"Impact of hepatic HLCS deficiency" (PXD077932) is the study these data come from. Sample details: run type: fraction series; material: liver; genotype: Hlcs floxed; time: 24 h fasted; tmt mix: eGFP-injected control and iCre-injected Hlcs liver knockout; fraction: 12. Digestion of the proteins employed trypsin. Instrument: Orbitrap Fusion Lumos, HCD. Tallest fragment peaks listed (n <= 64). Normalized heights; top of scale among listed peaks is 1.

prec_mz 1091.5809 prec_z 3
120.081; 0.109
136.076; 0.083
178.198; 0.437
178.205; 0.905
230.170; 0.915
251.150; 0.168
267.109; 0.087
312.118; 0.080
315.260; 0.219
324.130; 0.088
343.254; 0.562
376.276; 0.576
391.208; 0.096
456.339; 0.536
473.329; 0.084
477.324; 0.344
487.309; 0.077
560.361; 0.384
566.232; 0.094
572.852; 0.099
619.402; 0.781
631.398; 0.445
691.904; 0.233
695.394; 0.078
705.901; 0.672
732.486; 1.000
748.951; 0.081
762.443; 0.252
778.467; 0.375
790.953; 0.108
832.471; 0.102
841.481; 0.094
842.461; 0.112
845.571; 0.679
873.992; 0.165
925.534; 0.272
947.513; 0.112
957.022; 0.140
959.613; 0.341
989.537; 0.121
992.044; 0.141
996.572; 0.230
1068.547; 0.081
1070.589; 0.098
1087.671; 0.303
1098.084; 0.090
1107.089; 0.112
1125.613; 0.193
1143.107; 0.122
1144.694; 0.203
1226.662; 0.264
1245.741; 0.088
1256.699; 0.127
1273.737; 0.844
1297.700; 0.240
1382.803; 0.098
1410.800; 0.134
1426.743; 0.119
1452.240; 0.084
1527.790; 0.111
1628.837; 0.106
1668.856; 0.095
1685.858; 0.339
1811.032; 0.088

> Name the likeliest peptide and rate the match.
[TMT6plex]-ILYLINQGEHLGTTEATEAFFAM[Oxidation]TK[TMT6plex] (secure)

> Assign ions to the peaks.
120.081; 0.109 imm(F)
136.076; 0.083 imm(Y)
178.198; 0.437 n/a
178.205; 0.905 n/a
230.170; 0.915 intact tag
251.150; 0.168 int. HL
267.109; 0.087 int. EH
312.118; 0.080 n/a
315.260; 0.219 a(1)
324.130; 0.088 int. GEH
343.254; 0.562 b(1)
376.276; 0.576 y(1)
391.208; 0.096 n/a
456.339; 0.536 b(2)
473.329; 0.084 n/a
477.324; 0.344 y(2)
487.309; 0.077 n/a
560.361; 0.384 y(3)-CH4SO
566.232; 0.094 n/a
572.852; 0.099 n/a
619.402; 0.781 b(3)
631.398; 0.445 y(4)-CH4SO
691.904; 0.233 n/a
695.394; 0.078 y(4)
705.901; 0.672 b(10) 2+
732.486; 1.000 b(4)
748.951; 0.081 n/a
762.443; 0.252 b(11) 2+
778.467; 0.375 y(5)-CH4SO
790.953; 0.108 b(12) 2+
832.471; 0.102 b(13)-H2O 2+
841.481; 0.094 b(13) 2+
842.461; 0.112 y(5)
845.571; 0.679 b(5)
873.992; 0.165 n/a
925.534; 0.272 y(6)-CH4SO
947.513; 0.112 b(15)-H2O 2+
957.022; 0.140 n/a
959.613; 0.341 b(6)
989.537; 0.121 y(6)
992.044; 0.141 b(16) 2+
996.572; 0.230 y(7)-CH4SO
1068.547; 0.081 n/a
1070.589; 0.098 n/a
1087.671; 0.303 b(7)
1098.084; 0.090 b(18)-H2O 2+
1107.089; 0.112 b(18) 2+
1125.613; 0.193 y(8)-CH4SO
1143.107; 0.122 n/a
1144.694; 0.203 b(8)
1226.662; 0.264 y(9)-CH4SO
1245.741; 0.088 a(9)
1256.699; 0.127 b(9)-NH3
1273.737; 0.844 b(9)
1297.700; 0.240 y(10)-CH4SO
1382.803; 0.098 a(10)
1410.800; 0.134 b(10)
1426.743; 0.119 y(11)-CH4SO
1452.240; 0.084 n/a
1527.790; 0.111 y(12)-CH4SO
1628.837; 0.106 y(13)-CH4SO
1668.856; 0.095 n/a
1685.858; 0.339 y(14)-CH4SO
1811.032; 0.088 n/a